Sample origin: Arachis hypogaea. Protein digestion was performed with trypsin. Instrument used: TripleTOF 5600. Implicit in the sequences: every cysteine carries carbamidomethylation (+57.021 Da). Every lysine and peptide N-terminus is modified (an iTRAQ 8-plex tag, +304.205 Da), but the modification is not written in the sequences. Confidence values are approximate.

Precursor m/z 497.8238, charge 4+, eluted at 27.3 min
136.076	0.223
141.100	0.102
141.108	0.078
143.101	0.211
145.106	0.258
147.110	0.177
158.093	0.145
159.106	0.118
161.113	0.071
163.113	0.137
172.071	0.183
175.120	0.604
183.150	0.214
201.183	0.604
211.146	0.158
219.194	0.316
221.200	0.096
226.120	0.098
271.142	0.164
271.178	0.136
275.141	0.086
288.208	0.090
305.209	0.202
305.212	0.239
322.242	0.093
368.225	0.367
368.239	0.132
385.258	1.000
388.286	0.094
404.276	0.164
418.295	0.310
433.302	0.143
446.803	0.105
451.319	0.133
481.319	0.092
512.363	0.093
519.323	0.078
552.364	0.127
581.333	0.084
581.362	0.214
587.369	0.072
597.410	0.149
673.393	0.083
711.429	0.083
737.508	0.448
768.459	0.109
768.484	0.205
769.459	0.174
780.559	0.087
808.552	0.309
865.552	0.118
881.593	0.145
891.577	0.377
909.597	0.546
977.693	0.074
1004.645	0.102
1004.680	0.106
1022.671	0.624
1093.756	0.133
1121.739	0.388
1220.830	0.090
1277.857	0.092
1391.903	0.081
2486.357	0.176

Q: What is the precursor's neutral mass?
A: Mass (neutral) 1987.266 Da, computed as (m/z − 1.00728) × 4.

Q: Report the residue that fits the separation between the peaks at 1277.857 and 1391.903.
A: The interval measures 114.046 and matches asparagine (N), residue mass 114.043.

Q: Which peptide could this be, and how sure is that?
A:
#1 KATLVVGNVLPLR, secure

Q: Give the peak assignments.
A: 175.12 y1 +R | 288.21 y2 +L | 385.26 y3 +P | 597.41 y5 +VL | 768.48 y7 +GN | 737.51 b1 +K | 808.55 b2 +A | 909.60 b3 +T | 1022.67 b4 +L | 1121.74 b5 +V | 1220.83 b6 +V | 1277.86 b7 +G | 1391.90 b8 +N | 158.09 y1-NH3 | 271.18 y2-NH3 | 368.23 y3-NH3 | 481.32 y4-NH3 | 891.58 b3-H2O | 1004.68 b4-H2O | 552.36 b5-H2O++ | 780.56 a2 | 881.59 a3 | 1093.76 a5 | 172.07 internal GN | 183.15 internal LP-CO | 211.15 internal LP | 271.14 internal VGN | 305.21 intact tag

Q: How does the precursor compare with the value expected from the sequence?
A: Calculation gives m/z 497.8265, hence an error of -5.3 ppm.

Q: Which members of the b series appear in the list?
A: b1, b2, b3, b4, b5, b6, b7 and b8.

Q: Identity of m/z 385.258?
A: The m/z 385.258 peak is y3, meaning the last 3 residues (PLR), charge 1+.